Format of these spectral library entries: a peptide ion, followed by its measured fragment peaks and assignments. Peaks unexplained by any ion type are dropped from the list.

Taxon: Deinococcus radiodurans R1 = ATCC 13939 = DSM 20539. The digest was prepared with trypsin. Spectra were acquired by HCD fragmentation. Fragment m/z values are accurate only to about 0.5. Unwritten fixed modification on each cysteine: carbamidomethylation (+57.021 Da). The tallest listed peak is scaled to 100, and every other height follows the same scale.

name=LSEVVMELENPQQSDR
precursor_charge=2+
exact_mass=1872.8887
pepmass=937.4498
idx	M/Z	Abund (%)	annotation
1	183.30	17	b2-H2O
2	290.15	14	y2
3	330.24	18	b3
4	377.55	21	y3
5	411.41	29	b4-H2O
6	429.32	24	b4
7	528.38	17	b5
8	641.43	27	b6-H2O
9	730.46	72	y6
10	731.41	34	y6 iso1
11	770.53	34	b7-H2O
12	771.73	19	b7-H2O iso1
13	844.53	100	y7
14	973.73	58	y8
15	974.72	28	y8 iso1
16	1030.80	27	b9
17	1086.69	48	y9
18	1087.72	31	y9 iso1
19	1215.96	32	y10
20	1346.86	99	y11
21	1445.92	39	y12
22	1446.78	41	y12 iso1
ID confidence: near certain, 99%